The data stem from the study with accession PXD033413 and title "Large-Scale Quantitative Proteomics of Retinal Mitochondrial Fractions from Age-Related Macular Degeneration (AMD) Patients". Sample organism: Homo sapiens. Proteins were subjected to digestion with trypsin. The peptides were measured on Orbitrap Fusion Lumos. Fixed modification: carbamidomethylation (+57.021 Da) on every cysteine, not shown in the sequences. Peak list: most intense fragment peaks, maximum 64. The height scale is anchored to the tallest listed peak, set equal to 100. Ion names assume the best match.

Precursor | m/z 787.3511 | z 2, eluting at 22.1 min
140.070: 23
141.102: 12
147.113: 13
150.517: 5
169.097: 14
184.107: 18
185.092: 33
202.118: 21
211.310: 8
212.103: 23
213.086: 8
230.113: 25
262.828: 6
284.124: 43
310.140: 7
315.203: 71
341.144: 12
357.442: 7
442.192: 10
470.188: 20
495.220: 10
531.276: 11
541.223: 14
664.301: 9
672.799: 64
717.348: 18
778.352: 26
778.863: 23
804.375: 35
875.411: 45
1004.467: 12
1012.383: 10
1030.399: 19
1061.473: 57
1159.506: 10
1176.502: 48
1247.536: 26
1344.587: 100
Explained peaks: 141.10 is internal PA-CO | 147.11 is y1 | 169.10 is internal PA | 202.12 is a2 | 212.10 is b2-H2O | 213.09 is b2-NH3 | 230.11 is b2 | 284.12 is internal PAD | 310.14 is b3-NH3 | 315.20 is y3 | 341.14 is internal PADG | 470.19 is internal PADGE | 495.22 is b5-H2O | 531.28 is y5 | 541.22 is internal PADGEA | 672.80 is y14^2+ | 717.35 is y7 | 778.35 is parent-H2O^2+ | 804.38 is y8 | 875.41 is y9 | 1061.47 is y11 | 1176.50 is y12 | 1247.54 is y13 | 1344.59 is y14
Sequence: QTPADGEASGESEPAK
Confidence in the match: high, 99%
Molecular formula: C63H100N18O29; Precursor error: -1.7 ppm; Cleavages seen: 10 of 15; From protein: Solute carrier family 12 member 2 (SLC12A2, P55011); Location: 115-130